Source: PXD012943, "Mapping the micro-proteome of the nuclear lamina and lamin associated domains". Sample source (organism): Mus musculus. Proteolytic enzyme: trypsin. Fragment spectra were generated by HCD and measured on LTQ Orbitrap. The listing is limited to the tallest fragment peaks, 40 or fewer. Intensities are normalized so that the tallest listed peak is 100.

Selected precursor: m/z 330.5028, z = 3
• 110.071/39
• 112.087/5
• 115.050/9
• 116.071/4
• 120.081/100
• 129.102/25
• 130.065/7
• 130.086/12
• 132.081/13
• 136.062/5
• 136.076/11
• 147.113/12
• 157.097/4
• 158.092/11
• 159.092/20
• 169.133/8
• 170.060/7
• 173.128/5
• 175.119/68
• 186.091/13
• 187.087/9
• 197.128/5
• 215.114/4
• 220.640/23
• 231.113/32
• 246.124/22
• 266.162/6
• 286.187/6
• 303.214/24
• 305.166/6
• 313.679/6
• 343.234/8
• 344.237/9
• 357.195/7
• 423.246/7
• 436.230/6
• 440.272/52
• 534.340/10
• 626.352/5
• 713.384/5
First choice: EFSWHKR
Estimated confidence: high
Not ruled out: none found
Chemical formula: C46H64N14O11
Intensity explained: 62%
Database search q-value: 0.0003
Source protein: Protein ELYS (Ahctf1, Q8CJF7)
Protein positions: 85-91
Protein's organism: Mus musculus
Measured neutral mass: 988.487 Da
Order not shown by the fragments: E1-F2
Fragment annotation:
175.119 → y1
303.214 → y2
440.272 → y3
220.640 → y3^2+
626.352 → y4
313.679 → y4^2+
713.384 → y5
357.195 → y5^2+
158.092 → y1-17
286.187 → y2-17
423.246 → y3-17
305.166 → y4-17^2+
266.162 → HK internal
110.071 → imm H
112.087 → imm R-17
120.081 → imm F
159.092 → imm W